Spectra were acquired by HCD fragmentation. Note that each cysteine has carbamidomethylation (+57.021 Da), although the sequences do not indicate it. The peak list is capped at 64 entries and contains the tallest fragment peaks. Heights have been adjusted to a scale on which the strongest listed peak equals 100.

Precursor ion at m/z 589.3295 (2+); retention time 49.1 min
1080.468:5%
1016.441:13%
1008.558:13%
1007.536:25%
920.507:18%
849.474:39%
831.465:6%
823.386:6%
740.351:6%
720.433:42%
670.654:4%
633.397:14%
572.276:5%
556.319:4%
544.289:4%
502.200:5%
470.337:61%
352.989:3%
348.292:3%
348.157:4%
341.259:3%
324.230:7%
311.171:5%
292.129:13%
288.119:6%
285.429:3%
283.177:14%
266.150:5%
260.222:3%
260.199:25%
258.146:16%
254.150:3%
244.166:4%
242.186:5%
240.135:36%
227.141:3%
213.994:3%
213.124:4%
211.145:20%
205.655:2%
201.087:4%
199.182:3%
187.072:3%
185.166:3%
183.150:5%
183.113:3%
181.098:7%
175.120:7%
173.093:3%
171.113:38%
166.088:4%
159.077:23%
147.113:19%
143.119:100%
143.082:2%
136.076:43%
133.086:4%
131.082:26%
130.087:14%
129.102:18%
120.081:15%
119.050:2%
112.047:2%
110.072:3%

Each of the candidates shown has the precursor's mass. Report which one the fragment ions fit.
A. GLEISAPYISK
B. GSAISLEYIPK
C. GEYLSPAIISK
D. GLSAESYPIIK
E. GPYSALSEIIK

D fits best.

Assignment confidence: 99%
Ion assignments: 129.102 is y1-18 | 130.087 is y1-17 | 131.082 is internal-SA-28 | 136.076 is Imm-Y | 143.119 is a2 | 147.113 is y1 | 159.077 is internal-SA | 171.113 is b2 | 173.093 is internal-AE-28 | 183.150 is internal-PI-28 | 201.087 is internal-AE | 211.145 is internal-PI | 240.135 is b3-18 | 242.186 is y2-18 | 258.146 is b3 | 260.199 is y2 | 288.119 is internal-SAE | 311.171 is b4-18 | 324.230 is internal-PII | 348.157 is internal-SYP | 470.337 is y4 | 633.397 is y5 | 720.433 is y6 | 831.465 is y7-18 | 849.474 is y7 | 920.507 is y8 | 1007.536 is y9